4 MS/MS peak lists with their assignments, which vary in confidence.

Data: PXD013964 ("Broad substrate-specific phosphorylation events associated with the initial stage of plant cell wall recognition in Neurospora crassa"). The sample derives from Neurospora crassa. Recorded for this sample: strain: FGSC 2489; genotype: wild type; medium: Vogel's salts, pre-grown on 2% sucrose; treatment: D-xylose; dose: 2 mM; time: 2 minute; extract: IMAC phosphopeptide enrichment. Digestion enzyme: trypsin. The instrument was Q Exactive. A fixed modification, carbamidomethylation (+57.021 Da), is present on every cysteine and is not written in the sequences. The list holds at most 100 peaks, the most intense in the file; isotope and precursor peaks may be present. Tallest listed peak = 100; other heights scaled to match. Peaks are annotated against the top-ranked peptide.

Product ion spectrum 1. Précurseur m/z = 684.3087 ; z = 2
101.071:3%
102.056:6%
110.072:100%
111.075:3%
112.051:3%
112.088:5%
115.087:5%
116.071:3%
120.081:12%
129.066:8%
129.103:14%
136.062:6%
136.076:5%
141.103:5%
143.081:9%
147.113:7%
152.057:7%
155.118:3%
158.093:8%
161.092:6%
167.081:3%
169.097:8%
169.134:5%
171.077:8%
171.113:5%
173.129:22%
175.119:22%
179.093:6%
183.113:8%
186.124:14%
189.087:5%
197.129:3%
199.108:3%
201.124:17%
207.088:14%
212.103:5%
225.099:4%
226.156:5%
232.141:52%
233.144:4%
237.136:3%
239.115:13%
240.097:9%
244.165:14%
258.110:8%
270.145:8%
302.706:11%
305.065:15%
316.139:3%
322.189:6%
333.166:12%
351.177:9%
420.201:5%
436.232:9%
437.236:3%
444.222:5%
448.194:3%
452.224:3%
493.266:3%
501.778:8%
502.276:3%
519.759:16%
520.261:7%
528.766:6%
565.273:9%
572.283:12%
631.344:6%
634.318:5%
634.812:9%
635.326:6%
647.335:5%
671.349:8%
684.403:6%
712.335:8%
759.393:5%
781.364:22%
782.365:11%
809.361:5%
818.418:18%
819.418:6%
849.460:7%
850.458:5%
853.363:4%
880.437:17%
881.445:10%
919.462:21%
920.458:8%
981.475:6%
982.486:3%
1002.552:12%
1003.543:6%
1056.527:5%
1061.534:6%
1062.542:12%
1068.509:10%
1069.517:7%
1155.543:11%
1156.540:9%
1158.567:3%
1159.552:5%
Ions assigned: {"175.12": "y(1) +R", "232.14": "y(2) +G", "351.18": "b(3) +NVH", "452.22": "b(4) +T", "158.09": "y(1)-NH3", "572.28": "y(6)-H3PO4", "671.35": "y(7)-H3PO4", "818.42": "y(8)-H3PO4", "919.46": "y(9)-H3PO4", "1056.53": "y(10)-H3PO4", "528.77": "y(10)-H3PO4++", "333.17": "b(3)-H2O", "186.12": "a(2)", "110.07": "imm. H", "112.09": "imm. R-NH3", "120.08": "imm. F", "111.08": "imm. H 13C", "233.14": "y(2) 13C", "819.42": "y(8)-H3PO4 13C", "920.46": "y(9)-H3PO4 13C"}
Best match: NVHTFVGS[Phospho]VDGR, 99%

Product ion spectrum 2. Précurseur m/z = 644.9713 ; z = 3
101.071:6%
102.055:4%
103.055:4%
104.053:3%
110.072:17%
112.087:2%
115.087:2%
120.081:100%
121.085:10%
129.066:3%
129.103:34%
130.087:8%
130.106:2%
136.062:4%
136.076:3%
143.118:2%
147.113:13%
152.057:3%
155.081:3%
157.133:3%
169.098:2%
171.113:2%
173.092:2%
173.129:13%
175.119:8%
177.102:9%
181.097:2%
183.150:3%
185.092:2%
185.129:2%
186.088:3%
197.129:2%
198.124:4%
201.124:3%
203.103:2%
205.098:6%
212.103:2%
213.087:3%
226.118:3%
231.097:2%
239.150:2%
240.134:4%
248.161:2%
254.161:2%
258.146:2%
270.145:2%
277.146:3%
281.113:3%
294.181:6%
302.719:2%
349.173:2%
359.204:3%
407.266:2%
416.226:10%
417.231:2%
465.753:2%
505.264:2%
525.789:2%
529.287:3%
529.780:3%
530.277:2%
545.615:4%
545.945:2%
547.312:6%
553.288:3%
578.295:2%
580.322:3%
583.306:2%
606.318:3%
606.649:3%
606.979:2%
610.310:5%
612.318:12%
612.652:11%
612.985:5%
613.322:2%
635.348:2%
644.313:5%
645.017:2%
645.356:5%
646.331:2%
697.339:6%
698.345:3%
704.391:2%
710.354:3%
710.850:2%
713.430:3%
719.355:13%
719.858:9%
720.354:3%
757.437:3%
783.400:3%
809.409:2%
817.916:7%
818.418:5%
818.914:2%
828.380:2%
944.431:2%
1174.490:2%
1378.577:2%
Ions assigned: {"175.12": "y(1) +R", "359.20": "y(3) +PS", "416.23": "y(4) +G", "553.29": "y(5) +H", "277.15": "y(5)++", "610.31": "y(6) +G", "697.34": "y(7) +S", "349.17": "y(7)++", "828.38": "y(8) +M", "719.36": "y(14)++", "783.40": "y(15)++ +K", "201.12": "b(2) +SI", "817.92": "y(16)-H3PO4++", "270.15": "b(3)-H3PO4", "173.13": "a(2)", "612.32": "precursor-H3PO4+++", "104.05": "imm. M", "110.07": "imm. H", "112.09": "imm. R-NH3", "417.23": "y(4) 13C", "612.65": "precursor-H3PO4+++ 13C", "612.99": "precursor-H3PO4+++ 13C2", "613.32": "precursor-H3PO4+++ 13C3", "698.35": "y(7) 13C", "719.86": "y(14)++ 13C", "720.35": "y(14)++ 13C2", "818.42": "y(16)-H3PO4++ 13C", "818.91": "y(16)-H3PO4++ 13C2"}
Best match: SIS[Phospho]KPRPATSMSGHGPSR, 90%

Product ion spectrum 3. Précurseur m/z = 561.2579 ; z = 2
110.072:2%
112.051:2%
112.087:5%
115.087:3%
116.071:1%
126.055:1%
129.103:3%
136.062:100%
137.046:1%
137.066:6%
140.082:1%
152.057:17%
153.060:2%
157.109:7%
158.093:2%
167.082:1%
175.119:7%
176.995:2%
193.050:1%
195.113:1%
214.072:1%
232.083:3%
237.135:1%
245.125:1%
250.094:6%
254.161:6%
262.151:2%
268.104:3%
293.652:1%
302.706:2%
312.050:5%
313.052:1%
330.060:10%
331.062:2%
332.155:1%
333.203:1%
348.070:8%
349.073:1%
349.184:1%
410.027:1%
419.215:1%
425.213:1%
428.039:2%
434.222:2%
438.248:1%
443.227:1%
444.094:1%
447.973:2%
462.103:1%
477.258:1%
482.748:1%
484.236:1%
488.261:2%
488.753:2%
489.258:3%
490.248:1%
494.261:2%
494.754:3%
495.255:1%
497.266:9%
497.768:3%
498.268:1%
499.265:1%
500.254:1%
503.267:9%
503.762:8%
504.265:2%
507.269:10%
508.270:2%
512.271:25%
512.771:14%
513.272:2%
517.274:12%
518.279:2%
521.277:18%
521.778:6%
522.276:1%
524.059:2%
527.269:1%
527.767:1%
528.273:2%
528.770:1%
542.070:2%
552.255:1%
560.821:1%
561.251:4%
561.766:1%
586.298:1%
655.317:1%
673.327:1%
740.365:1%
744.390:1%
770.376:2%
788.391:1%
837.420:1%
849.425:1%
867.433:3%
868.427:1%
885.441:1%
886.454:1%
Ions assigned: {"175.12": "y(1) +R", "262.15": "y(2) +S", "349.18": "y(3) +S", "517.27": "y(5) +PA", "254.16": "b(2) +RP", "438.25": "b(4) +PS", "157.11": "y(1)-H2O", "158.09": "y(1)-NH3", "245.13": "y(2)-NH3", "332.16": "y(3)-NH3", "499.27": "y(5)-H2O", "500.25": "y(5)-NH3", "586.30": "y(6)-H3PO4", "293.65": "y(6)-H3PO4++", "673.33": "y(7)-H3PO4", "770.38": "y(8)-H3PO4", "867.43": "y(9)-H3PO4", "434.22": "y(9)-H3PO4++", "237.14": "b(2)-NH3", "333.20": "b(3)-H2O", "507.27": "b(5)-H3PO4", "849.43": "b(9)-H3PO4", "425.21": "b(9)-H3PO4++", "512.27": "precursor-H3PO4++", "552.26": "precursor-H2O++", "112.09": "imm. R-NH3", "508.27": "b(5)-H3PO4 13C", "512.77": "precursor-H3PO4++ 13C", "513.27": "precursor-H3PO4++ 13C2", "518.28": "y(5) 13C"}
Best match: RPPSS[Phospho]PASSR, 90%; else RPPS[Phospho]SPASSR, 10%

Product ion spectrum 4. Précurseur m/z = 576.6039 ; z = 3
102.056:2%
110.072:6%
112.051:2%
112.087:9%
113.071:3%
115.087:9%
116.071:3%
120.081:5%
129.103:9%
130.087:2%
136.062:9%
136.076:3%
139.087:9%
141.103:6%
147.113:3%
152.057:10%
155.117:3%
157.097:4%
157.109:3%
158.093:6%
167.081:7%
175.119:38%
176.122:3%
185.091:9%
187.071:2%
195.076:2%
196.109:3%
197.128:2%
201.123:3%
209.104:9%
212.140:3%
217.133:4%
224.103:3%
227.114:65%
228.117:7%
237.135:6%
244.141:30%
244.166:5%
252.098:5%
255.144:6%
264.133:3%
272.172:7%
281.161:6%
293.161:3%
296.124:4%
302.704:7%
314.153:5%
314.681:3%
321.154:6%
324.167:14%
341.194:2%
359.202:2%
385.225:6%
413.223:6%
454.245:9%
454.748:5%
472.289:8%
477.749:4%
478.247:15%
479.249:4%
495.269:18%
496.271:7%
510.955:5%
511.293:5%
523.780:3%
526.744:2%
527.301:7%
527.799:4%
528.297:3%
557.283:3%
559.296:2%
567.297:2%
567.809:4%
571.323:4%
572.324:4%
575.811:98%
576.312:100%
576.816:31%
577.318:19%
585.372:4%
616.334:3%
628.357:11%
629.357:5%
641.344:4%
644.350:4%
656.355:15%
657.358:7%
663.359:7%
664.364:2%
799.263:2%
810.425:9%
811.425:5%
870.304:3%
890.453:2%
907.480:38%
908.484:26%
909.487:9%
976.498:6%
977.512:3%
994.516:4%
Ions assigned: {"175.12": "y(1) +R", "272.17": "y(2) +P", "359.20": "y(3) +S", "472.29": "y(4) +I", "585.37": "y(5) +I", "799.26": "b(7)", "870.30": "b(8) +A", "157.11": "y(1)-H2O", "158.09": "y(1)-NH3", "255.14": "y(2)-NH3", "341.19": "y(3)-H2O", "112.09": "imm. R-NH3", "176.12": "y(1) 13C"}
Best match: RGSTDS[Phospho]DAATTIISPR, 50%; else RGS[Phospho]TDSDAATTIISPR, 20%; else RGST[Phospho]DSDAATTIISPR, 15%